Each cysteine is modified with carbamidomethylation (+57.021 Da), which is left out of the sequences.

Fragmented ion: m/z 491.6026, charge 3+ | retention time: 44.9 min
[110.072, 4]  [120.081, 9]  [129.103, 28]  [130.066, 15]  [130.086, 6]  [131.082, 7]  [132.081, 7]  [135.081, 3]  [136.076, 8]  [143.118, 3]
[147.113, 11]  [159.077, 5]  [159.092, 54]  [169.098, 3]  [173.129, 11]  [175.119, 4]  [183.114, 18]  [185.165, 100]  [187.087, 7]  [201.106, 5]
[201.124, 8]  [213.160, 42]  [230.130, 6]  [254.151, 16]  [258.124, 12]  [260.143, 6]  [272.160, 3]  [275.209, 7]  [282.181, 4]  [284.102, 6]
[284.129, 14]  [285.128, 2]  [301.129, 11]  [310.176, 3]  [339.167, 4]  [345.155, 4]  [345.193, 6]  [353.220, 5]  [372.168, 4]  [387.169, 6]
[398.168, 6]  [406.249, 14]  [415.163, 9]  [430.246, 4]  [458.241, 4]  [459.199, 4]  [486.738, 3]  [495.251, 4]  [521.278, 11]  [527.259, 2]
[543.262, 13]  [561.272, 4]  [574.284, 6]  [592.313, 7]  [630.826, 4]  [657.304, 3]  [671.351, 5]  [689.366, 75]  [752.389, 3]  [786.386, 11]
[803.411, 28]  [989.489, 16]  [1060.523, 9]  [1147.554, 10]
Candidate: LVLSAWNPADMKK
Est. probability: 99%
PTMs: none
Calculated monoisotopic mass: 1471.7857 Da
Mass error: +0.2 ppm
Matched intensity: 82%
Cleavages seen: 11 of 12
Protein match: Thymidylate synthase (FUG_LOCUS257824, A0A4E9DYF5)
Organism: Gibberella zeae
Neutral mass: 1471.786 Da
Identified fragments:
mz,ion
147.113,y1
275.209,y2
406.249,y3
521.278,y4
592.313,y5
689.366,y6
803.411,y7
989.489,y8
495.251,y8^2
1060.523,y9
1147.554,y10
574.284,y10^2
630.826,y11^2
213.160,b2
129.103,y1-18
130.086,y1-17
671.351,y6-18
786.386,y7-17
486.738,y8-17^2
185.165,a2
131.082,internal SA-28
159.077,internal SA
169.098,internal PA
173.129,internal LS-28
183.114,internal LS-18
201.124,internal LS
230.130,internal AW-28
254.151,internal LSA-18
258.124,internal AW
260.143,internal MK
272.160,internal LSA
301.129,internal WN
345.155,internal SAW
372.168,internal AWN
398.168,internal NPAD
415.163,internal PADM
458.241,internal LSAW
459.199,internal SAWN
543.262,internal PADMK
159.092,immonium W

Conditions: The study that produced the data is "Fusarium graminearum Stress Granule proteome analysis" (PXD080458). Source species: Fusarium graminearum. Sample details: extract: stress granule-enriched fraction. The sample was digested using trypsin. Instrument used: Q Exactive.